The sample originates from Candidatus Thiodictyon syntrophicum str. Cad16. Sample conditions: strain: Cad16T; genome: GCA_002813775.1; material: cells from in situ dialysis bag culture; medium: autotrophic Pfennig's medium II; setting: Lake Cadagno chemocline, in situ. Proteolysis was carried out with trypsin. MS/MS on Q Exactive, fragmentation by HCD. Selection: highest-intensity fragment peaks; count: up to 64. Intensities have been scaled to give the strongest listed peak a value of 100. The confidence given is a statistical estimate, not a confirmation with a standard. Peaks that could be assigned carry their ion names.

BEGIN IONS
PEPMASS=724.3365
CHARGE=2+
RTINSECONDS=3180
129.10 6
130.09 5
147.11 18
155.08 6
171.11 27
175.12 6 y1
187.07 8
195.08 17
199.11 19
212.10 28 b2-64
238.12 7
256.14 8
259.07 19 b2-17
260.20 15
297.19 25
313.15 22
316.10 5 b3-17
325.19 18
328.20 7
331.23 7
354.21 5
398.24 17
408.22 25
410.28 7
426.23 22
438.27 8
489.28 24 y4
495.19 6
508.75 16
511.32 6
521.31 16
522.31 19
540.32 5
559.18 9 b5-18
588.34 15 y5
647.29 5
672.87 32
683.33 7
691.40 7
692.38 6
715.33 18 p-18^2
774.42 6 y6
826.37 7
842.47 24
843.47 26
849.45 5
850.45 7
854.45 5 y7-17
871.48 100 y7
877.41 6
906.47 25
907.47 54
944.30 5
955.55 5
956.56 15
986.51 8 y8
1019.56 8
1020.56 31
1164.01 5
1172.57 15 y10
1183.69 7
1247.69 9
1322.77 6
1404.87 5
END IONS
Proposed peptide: QM[Oxidation]GEDPWVNISR (99%)
Calculated monoisotopic mass: 1446.6562 Da
Precursor mass error: +1.6 ppm
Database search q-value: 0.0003
Precursor neutral mass: 1446.658 Da
Residues the ladder does not order: Q1-M2, G3-E4, N9-S11
Probably mixed in: TPGGLLGGTNM[Oxidation]VAIK/2 at m/z 722.90, with 147.11 [y1], 199.11 [b2], 260.20 [y2], 313.15 [b4], 331.23 [y3], 426.23 [b5], 849.45 [y8], 906.47 [y9], 1019.56 [y10]